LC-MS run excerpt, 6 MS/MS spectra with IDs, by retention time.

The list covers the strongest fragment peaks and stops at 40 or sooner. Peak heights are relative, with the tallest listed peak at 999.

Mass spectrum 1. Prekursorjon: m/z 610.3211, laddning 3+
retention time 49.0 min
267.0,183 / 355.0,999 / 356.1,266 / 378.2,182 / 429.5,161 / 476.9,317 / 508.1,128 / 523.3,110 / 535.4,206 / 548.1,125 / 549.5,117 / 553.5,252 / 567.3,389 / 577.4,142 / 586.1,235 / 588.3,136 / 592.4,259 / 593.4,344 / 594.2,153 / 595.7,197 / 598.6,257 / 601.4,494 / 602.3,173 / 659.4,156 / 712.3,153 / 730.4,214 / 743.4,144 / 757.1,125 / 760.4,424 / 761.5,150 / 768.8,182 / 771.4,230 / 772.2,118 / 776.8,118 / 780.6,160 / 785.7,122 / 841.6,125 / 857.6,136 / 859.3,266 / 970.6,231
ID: LGVGANM[Oxidation]PTLVENQELK
Conf.: 0.90
Residues whose order the peaks leave open: L1-V3, G4-M7, P8-T9, E12-E15, L16-K17
Marked peaks: y6 (760.4); y7 (859.3); y10^2 (586.1); y14^2 (780.6); b9 (857.6); b9^2 (429.5); b10 (970.6); b11^2 (535.4); b15^2 (785.7); b10-H2O^2 (476.9); b7 or y11^2 (659.4); y6 iso1 (761.5)

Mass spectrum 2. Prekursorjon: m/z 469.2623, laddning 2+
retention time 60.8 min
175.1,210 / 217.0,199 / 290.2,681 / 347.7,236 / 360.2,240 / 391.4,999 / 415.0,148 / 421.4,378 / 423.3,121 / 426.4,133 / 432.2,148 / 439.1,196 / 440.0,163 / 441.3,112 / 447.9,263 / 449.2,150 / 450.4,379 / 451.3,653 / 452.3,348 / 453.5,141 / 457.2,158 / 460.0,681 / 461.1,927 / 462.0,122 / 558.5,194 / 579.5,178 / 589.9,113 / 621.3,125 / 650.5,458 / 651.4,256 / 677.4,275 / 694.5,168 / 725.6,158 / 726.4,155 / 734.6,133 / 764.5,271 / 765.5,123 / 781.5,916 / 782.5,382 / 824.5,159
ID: GVMGYLLGK
Conf.: 0.95
Residues whose order the peaks leave open: G1-V2, G4-L6, L7-K9
Marked peaks: y6 (650.5); y7 (781.5); y7^2 (391.4); b6 (621.3); y7-NH3 (764.5); precursor-H2O^2 (460.0); precursor-NH3^2 (461.1); y6 iso1 (651.4); y7-NH3 iso1 (765.5); y7 iso1 (782.5)

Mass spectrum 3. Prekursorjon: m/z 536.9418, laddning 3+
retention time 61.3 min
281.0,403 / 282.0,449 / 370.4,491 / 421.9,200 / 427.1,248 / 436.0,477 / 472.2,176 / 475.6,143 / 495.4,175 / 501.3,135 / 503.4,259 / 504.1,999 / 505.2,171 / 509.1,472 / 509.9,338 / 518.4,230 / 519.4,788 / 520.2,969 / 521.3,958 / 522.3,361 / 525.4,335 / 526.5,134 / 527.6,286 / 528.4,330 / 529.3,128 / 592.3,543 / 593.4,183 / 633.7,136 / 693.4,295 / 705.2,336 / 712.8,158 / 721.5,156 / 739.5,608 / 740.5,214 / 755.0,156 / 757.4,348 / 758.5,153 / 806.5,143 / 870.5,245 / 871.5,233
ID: GDKLEDVIFAGTDTK
Conf.: 0.90
Taxon: Clostridioides difficile
Residues whose order the peaks leave open: G1-V7, G11-K15
Marked peaks: y5 (521.3); y6 (592.3); y7 (739.5); y7^2 (370.4); b7 (757.4); b8 (870.5); b8^2 (436.0); y5-H2O (503.4); y8^2 or b8-H2O^2 (427.1); y5 iso1 (522.3); y6 iso1 (593.4); y7 iso1 (740.5); b7 iso1 (758.5)

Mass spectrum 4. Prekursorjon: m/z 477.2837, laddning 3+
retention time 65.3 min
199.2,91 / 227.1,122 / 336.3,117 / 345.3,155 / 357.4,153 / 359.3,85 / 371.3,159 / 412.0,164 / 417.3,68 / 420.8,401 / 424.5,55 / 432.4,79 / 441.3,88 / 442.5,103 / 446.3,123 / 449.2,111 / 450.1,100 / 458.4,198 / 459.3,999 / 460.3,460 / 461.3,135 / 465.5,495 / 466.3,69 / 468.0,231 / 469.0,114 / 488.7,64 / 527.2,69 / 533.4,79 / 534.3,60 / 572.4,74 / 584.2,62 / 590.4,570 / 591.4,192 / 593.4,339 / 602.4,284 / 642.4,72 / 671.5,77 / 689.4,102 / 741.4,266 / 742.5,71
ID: ILSITNVVGSSIAR
Conf.: 0.99
Residues whose order the peaks leave open: S3-N6, I12-R14
Marked peaks: y3 (359.3); y4 (446.3); y5 (533.4); y6 (590.4); y7 (689.4); y7^2 (345.3); y12^2 (602.4); b6 (642.4); b7 (741.4); b7^2 (371.3); b8^2 (420.8); b9^2 (449.2); y6-H2O (572.4); y7-H2O (671.5); y7-H2O^2 (336.3); b8-H2O^2 (412.0); a2 (199.2); y6 iso1 (591.4); b7 iso1 (742.5)

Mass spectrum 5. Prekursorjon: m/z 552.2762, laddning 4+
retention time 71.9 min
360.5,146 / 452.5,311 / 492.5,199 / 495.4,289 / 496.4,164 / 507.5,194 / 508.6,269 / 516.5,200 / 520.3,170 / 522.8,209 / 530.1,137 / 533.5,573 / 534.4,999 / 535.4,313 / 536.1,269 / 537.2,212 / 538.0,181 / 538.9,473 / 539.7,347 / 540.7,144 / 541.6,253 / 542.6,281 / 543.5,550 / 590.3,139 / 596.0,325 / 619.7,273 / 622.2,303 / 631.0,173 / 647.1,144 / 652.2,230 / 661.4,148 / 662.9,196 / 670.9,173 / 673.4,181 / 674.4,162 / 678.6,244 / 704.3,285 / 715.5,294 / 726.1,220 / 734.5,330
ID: QVVSVATAM[Oxidation]IPFLENDDANR
Conf.: 0.90
Taxon: Clostridioides difficile
Residues whose order the peaks leave open: Q1-A8, M9-I10, P11-F12, L13-E14, D16-R20
Marked peaks: y5 (590.3); y6 (704.3); y10^2 (596.0); y12^2 (726.1); b12^2 (631.0)

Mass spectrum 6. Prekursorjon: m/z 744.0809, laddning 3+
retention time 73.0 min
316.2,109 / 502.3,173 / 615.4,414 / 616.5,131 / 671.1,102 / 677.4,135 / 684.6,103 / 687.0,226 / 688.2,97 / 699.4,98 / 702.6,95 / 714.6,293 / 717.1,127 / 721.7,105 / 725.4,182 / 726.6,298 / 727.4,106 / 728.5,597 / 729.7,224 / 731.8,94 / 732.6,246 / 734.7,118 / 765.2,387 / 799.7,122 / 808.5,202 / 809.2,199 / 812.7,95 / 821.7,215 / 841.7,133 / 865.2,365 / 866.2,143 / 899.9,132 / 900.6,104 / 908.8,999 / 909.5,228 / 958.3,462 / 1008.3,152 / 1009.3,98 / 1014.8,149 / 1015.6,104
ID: SDLVSSLTSEKQNLLIQNLK
Conf.: 0.99
Residues whose order the peaks leave open: S1-D2, E10-N13, I16-K20
Marked peaks: y5 (615.4); y6 (728.5); y7 (841.7); y11^2 (671.1); y12^2 (714.6); y13^2 (765.2); y14^2 (821.7); y16^2 (908.8); y17^2 (958.3); y18^2 (1014.8); b3 (316.2); b15^2 (808.5); y14-H2O^2 (812.7); y4 or b5 (502.3); y15^2 or b16^2 (865.2); y5 iso1 (616.5)

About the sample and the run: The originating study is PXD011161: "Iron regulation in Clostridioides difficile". In terms of species, the sample is from Clostridioides difficile 050-P50-2011. The study examines how Clostridioides difficile adapts to iron limitation and what role the ferric uptake regulator Fur plays, using transcriptomics, proteomics and metabolomics. Wild type and a fur mutant were grown in minimal medium with low (0.2 µM) or high (15 µM) iron and harvested in exponential phase. Experimental condition: material: cells (cytoplasmic proteome); genotype: wild type; treatment: low iron; dose: 0.2 µM iron; time: exponential growth phase; medium: Clostridium difficile minimal medium (CDMM). enzyme=trypsin. Fragmentation was carried out by CID, with LTQ Orbitrap Elite as the instrument. Fragment m/z values are accurate only to about 0.5.